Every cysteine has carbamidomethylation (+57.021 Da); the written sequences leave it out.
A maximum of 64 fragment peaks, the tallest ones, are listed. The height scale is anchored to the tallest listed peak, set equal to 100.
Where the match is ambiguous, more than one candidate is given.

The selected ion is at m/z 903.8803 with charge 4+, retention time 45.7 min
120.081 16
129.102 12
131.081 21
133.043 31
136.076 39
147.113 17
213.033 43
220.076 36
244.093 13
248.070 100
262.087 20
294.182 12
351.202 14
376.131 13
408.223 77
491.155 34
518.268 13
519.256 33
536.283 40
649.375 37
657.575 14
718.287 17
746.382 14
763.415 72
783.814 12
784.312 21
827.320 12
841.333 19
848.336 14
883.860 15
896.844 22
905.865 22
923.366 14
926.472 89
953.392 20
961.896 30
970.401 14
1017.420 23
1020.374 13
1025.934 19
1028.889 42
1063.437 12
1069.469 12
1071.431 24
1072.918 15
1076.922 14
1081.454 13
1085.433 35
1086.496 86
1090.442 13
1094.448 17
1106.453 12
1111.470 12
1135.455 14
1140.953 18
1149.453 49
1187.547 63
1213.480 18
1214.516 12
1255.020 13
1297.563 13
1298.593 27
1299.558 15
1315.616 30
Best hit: SCQDINECEHRN(+0.98)HTCNLQQTCYNLQGGFK (prob. 55%); else SCQDIN(+0.98)ECEHRNHTCNLQQTCYNLQGGFK (prob. 25%); else SCQDINECEHRNHTCN(+0.98)LQQTCYNLQGGFK (prob. 10%)
The peaks do not settle the modification site.
Source protein: Fibulin-5 (FBLN5, Q9UBX5)
Protein's organism: Homo sapiens
Fragment matches, taking the likeliest candidate: 147.113 [y1]; 294.182 [y2]; 351.202 [y3]; 408.223 [y4]; 536.283 [y5]; 649.375 [y6]; 763.415 [y7]; 926.472 [y8]; 1086.496 [y9]; 1187.547 [y10]; 1315.616 [y11]; 248.070 [b2]; 376.131 [b3]; 491.155 [b4]; 718.287 [b6]; 841.333 [b13^2]; 1028.889 [b16^2]; 1085.433 [b17^2]; 1149.453 [b18^2]; 1213.480 [b19^2]; 129.102 [y1-H2O]; 519.256 [y5-NH3]; 746.382 [y7-NH3]; 1069.469 [y9-NH3]; 1298.593 [y11-NH3]; 1020.374 [b16-NH3^2]; 1076.922 [b17-NH3^2]; 1140.953 [b18-NH3^2]; 1255.020 [b20-H2O^2]; 220.076 [a2]; 244.093 [int QD]; 262.087 [int TC]; 120.081 [immonium F]; 133.043 [immonium C(cam)]; 136.076 [immonium Y]

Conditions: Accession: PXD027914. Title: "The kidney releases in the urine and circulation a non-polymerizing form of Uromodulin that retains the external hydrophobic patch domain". Sampled organism(s): Homo sapiens. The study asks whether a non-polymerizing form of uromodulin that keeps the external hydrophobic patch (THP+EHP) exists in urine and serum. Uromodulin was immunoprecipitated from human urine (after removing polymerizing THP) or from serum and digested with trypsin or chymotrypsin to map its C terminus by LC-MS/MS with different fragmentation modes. Experimental condition: material: urine; method: Orbitrap Exploris 480, FAIMS 3 compensation voltages, 180 min gradient. Proteolytic enzyme: trypsin. Fragmentation was done with HCD.